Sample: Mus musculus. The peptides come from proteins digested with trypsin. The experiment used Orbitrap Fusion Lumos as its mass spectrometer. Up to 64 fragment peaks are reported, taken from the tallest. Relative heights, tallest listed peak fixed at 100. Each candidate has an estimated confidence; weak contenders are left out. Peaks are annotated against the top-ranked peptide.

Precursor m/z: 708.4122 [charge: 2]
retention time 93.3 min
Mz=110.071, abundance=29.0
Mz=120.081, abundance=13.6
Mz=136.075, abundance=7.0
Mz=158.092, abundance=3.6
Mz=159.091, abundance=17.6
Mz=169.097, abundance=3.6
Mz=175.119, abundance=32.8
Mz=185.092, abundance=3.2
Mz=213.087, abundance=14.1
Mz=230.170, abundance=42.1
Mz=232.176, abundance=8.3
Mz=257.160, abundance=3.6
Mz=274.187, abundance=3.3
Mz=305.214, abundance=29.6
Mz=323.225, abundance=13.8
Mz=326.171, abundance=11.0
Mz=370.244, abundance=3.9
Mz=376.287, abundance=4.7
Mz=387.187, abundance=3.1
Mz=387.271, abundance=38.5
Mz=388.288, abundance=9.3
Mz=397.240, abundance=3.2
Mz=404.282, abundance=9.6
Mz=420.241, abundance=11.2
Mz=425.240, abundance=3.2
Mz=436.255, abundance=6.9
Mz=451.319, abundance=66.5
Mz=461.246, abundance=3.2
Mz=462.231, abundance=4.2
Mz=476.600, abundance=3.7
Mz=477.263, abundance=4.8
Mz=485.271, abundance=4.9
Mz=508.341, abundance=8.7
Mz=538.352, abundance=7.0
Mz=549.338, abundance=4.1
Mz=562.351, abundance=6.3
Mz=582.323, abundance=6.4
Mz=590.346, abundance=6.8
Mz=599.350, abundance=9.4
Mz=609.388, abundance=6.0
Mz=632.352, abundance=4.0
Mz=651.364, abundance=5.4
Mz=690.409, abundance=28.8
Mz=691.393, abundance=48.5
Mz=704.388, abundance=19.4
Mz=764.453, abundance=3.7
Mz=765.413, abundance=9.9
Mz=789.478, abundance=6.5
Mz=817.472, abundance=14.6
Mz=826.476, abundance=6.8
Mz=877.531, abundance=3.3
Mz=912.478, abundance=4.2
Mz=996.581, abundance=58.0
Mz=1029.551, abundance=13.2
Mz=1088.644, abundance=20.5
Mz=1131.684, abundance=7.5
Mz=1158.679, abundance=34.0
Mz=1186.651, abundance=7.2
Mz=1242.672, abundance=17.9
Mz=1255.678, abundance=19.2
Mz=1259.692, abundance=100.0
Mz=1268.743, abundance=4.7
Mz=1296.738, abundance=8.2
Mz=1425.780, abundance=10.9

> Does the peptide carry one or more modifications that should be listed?
Yes. Modification(s): a TMTpro tag on the N-terminus.

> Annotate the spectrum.
996.58 [y10], 387.27 [y3], 175.12 [y1], 305.21 [tag ion], 704.39 [b5], 817.47 [b6], 1029.55 [b8], 420.24 [b1], 326.17 [internal LPD], 599.35 [y5], 826.48 [y8], 590.35 [b3], 789.48 [a6], 582.32 [y5-NH3], 562.35 [a3], 485.27 [y4-NH3], 477.26 [b2], 370.24 [y3-NH3], 158.09 [y1-NH3], 257.16 [y2-NH3], 274.19 [y2], 425.24 [internal PDIV]

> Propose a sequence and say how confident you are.
* [TMTpro]-DGLGGLPDIVR, 0.99

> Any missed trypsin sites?
Zero.